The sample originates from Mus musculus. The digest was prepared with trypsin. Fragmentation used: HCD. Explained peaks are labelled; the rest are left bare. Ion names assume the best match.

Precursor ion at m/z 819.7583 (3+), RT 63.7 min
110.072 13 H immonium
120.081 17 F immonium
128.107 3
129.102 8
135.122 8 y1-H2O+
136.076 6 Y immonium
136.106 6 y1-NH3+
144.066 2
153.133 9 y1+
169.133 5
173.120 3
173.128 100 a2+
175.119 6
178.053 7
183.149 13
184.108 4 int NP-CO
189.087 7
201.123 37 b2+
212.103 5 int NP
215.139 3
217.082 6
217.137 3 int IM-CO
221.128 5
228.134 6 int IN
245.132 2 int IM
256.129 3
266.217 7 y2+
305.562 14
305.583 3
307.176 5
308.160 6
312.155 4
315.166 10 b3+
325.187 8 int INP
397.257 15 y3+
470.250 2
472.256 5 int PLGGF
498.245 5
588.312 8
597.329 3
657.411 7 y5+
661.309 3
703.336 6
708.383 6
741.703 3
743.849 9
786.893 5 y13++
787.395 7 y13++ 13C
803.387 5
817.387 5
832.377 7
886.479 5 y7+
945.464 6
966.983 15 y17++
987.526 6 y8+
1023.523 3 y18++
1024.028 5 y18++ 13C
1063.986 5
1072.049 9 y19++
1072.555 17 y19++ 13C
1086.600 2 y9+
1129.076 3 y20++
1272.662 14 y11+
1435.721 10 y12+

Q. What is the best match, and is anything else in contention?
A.
  SINPLGGFVHYGEVTNDFIMLK[+6.0201] [secure, 99%]

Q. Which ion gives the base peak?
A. m/z 173.128 corresponds to a2+, i.e. the first 2 residues (SI), charge 1+, minus CO.

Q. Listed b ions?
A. b2 and b3.

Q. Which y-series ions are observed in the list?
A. y1, y2, y3, y5, y7, y8, y9, y11, y12, y13, y17, y18, y19 and y20.